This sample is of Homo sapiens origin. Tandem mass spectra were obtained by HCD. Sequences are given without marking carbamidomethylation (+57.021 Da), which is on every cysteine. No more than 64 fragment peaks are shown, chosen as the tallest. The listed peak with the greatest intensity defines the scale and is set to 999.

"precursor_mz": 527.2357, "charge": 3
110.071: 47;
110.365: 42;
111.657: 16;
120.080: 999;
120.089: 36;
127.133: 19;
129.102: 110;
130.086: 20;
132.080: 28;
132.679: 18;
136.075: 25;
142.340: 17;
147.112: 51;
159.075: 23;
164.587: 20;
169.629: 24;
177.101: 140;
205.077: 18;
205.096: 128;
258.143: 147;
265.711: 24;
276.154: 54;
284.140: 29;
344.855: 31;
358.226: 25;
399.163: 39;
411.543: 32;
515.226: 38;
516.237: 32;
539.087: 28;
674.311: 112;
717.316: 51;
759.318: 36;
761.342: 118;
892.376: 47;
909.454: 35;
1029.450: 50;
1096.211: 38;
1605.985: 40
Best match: FGFAQHMSPWDEK
How sure: high
Elemental formula: C73H98N18O20S; Theoretical neutral mass: 1578.6925 Da; Share of listed intensity explained: 76%; Backbone bonds with an ion: 7 of 12; Source protein: Serine/threonine-protein kinase ULK3 (ULK3, Q6PHR2); Protein's organism: Homo sapiens; Measured neutral mass: 1578.685 Da
Peak identities: {"110.07": "immonium H", "120.08": "immonium F", "129.10": "y1-18", "130.09": "y1-17", "147.11": "y1", "177.10": "a2", "205.10": "b2", "258.14": "y2-18", "276.15": "y2", "284.14": "int PW", "399.16": "int PWD", "515.23": "y8^2", "674.31": "y5", "761.34": "y6", "892.38": "y7", "1029.45": "y8"}